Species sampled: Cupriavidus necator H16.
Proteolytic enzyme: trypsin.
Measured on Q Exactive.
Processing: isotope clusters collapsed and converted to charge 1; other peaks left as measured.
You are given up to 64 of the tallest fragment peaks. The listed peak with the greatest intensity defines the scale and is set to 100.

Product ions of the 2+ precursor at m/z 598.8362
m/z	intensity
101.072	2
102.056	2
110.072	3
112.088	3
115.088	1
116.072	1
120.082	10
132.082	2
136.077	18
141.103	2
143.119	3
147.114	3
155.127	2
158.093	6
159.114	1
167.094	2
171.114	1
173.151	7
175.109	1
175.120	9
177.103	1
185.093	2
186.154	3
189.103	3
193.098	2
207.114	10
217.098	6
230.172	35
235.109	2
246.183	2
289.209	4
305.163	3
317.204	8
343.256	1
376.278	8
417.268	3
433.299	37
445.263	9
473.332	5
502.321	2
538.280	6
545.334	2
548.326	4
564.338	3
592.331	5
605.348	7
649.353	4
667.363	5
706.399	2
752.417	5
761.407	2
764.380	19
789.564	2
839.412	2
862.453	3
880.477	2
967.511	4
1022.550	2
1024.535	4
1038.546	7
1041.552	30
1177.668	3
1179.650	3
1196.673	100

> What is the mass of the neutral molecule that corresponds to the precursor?
Computed: 1195.658 Da. Method: (m/z − 1.00728) × 2.

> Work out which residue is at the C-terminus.
Residue: lysine (K).

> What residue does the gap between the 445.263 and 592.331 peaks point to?
Gap of 147.068 observed, consistent with residue mass 147.068 for phenylalanine (F).

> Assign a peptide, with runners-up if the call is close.
[+229.1629]-SQFGN[+0.9840]GK[+229.1629] (0.99)

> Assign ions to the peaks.
y1 376.278; y2 433.299; y3 548.326; y4 605.348; y5 752.417; y6 880.477; b1 317.204; b2 445.263; b3 592.331; b4 649.353; b5 764.380; a1 289.209; a2 417.268; a3 564.338; precursor 1196.673; imm(Q) 101.072; imm(F) 120.082; cleaved tag 230.172

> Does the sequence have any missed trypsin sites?
Missed sites: 0.

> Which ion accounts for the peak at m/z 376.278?
That peak, m/z 376.278, is y1: the last residue (K), charge 1+.

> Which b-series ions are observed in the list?
b1, b2, b3, b4 and b5.